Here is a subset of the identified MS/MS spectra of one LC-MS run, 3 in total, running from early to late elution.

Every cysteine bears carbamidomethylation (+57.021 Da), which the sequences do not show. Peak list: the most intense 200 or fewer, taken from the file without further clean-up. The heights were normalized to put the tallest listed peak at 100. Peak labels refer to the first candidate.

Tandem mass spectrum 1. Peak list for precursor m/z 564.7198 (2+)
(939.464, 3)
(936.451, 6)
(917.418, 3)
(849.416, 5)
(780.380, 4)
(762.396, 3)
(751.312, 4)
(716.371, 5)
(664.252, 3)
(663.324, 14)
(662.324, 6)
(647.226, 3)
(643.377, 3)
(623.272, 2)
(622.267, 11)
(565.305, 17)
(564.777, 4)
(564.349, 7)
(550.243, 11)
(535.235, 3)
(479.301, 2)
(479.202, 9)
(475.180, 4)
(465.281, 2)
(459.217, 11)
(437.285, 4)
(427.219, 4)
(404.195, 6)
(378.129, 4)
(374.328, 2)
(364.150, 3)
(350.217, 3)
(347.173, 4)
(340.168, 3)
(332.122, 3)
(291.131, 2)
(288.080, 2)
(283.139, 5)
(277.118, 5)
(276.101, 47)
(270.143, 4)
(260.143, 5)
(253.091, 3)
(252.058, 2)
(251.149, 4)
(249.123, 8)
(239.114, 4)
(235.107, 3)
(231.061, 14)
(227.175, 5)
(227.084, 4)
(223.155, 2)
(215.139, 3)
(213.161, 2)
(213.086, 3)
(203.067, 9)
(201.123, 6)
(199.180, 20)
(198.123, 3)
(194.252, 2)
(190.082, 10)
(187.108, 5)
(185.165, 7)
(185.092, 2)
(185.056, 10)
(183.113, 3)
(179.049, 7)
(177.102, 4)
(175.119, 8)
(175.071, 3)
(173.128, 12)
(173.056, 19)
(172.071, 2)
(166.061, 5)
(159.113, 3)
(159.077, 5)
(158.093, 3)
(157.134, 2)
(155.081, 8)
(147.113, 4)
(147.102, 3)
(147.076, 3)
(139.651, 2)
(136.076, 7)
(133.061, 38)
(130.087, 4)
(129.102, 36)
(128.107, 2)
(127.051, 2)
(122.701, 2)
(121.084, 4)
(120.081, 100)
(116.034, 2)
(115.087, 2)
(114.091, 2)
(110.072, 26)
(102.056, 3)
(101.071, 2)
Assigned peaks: imm E at 102.056, imm F at 120.081, imm F isotope at 121.084, y1 at 179.049, a2 at 203.067, b2 at 231.061, y2 at 276.101, int. SMK at 347.173, int. FES at 364.150, b3 at 378.129, y3 at 404.195, y4 at 535.235, y5 at 622.267, y5 isotope at 623.272, y6 at 751.312
Sequences that fit: {"DDFESMKPC": 0.99}
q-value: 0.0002; Specificity: one end was not made by the enzyme

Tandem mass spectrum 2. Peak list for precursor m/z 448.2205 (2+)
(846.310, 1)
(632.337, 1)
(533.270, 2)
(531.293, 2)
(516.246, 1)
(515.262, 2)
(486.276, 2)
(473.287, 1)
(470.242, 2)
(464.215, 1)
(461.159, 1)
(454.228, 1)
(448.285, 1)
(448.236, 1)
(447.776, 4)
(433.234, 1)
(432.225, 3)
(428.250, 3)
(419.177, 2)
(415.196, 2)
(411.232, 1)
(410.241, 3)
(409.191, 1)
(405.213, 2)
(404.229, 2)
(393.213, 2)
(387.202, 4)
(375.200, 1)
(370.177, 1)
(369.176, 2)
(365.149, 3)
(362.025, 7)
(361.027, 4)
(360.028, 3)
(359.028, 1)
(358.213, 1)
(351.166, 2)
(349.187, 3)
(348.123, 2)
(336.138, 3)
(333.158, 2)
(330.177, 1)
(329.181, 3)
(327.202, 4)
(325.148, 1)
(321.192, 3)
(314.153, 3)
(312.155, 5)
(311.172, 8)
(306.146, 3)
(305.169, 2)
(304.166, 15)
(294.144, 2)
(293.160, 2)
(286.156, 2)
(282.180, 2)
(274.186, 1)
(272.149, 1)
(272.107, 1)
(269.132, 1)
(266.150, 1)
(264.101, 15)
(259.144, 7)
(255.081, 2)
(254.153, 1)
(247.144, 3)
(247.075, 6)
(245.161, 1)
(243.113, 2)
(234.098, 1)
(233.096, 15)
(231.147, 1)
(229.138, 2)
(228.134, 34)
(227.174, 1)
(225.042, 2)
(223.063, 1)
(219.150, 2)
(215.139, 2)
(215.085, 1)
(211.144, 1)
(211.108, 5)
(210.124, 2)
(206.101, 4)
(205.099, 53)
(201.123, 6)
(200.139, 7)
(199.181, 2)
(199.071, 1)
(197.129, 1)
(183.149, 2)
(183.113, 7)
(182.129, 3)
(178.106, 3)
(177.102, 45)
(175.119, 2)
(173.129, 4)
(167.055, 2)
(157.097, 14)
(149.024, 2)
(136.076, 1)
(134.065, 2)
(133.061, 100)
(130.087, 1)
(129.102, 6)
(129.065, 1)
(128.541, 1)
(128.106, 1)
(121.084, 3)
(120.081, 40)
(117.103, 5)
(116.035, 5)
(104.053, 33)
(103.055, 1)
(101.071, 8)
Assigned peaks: imm Q at 101.071, imm M at 104.053, y1-NH3 at 116.035, imm F at 120.081, imm F isotope at 121.084, y1 at 133.061, y1 isotope at 134.065, int. VT-CO at 173.129, a2 at 177.102, a2 isotope at 178.106, int. VT-H2O at 183.113, int. VQ-CO at 200.139, int. VT at 201.123, b2 at 205.099, b2 isotope at 206.101, int. TM-H2O at 215.085, int. FV-CO at 219.150, int. VQ at 228.134, int. VQ isotope at 229.138, int. TM at 233.096, int. TM isotope at 234.098, y2-NH3 at 247.075, int. FV at 247.144, y2 at 264.101, b3-H2O at 286.156, b3 at 304.166, b3 isotope at 305.169, int. QVT-H2O at 311.172, int. VQV at 327.202, int. QVT at 329.181, y3-NH3 at 348.123, y3 at 365.149, int. FVQ at 375.200, a4 at 404.229, b4-NH3 at 415.196, int. VQVT at 428.250, b4 at 432.225, y4 at 464.215, b5 at 531.293, b6 at 632.337
Sequences that fit: {"GFVQVTMN": 0.98}
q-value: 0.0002; Specificity: one end was not made by the enzyme

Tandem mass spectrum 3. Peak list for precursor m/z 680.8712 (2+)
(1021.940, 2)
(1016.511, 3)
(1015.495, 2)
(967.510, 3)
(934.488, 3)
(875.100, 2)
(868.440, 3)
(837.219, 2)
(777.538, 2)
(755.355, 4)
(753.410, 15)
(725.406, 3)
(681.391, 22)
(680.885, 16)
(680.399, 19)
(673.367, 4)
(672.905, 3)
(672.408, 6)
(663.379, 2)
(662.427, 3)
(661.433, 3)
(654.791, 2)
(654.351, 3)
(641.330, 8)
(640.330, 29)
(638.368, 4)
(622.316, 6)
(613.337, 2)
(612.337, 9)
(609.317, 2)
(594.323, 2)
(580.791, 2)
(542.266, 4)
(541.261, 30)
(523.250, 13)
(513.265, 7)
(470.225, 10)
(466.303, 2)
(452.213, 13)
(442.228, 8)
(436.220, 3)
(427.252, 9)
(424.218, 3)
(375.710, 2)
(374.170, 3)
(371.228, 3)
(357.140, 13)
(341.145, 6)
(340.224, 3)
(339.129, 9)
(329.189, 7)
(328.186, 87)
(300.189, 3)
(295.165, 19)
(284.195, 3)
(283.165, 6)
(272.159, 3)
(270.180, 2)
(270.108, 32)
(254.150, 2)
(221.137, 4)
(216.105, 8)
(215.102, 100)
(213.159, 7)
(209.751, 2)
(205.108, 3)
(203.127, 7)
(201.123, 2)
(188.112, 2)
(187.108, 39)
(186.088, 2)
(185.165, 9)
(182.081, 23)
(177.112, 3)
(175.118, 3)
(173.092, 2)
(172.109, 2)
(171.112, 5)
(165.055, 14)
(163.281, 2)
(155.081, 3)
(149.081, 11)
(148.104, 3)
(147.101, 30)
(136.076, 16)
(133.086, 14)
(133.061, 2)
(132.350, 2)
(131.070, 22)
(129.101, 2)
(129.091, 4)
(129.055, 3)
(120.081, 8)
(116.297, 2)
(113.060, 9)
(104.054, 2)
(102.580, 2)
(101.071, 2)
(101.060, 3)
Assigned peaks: imm Y at 136.076, y1 at 182.081, a2 at 187.108, a2 isotope at 188.112, b2 at 215.102, b2 isotope at 216.105, int. VPG at 254.150, int. PGD at 270.108, int. SIA at 272.159, int. IAV at 284.195, y2 at 295.165, a3 at 300.189, b3 at 328.186, b3 isotope at 329.189, int. PGDS at 357.140, int. SIAV at 371.228, b4 at 427.252, int. PGDSI at 470.225, int. PGDSIA at 541.261, int. PGDSIA isotope at 542.266, y9 at 934.488, b10 at 967.510
Sequences that fit: {"DVLVPGDSIAVLY": 0.99}
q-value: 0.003; Specificity: one end was not made by the enzyme

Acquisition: Peptides were generated by digestion with trypsin. Acquisition: HCD on Q Exactive HF.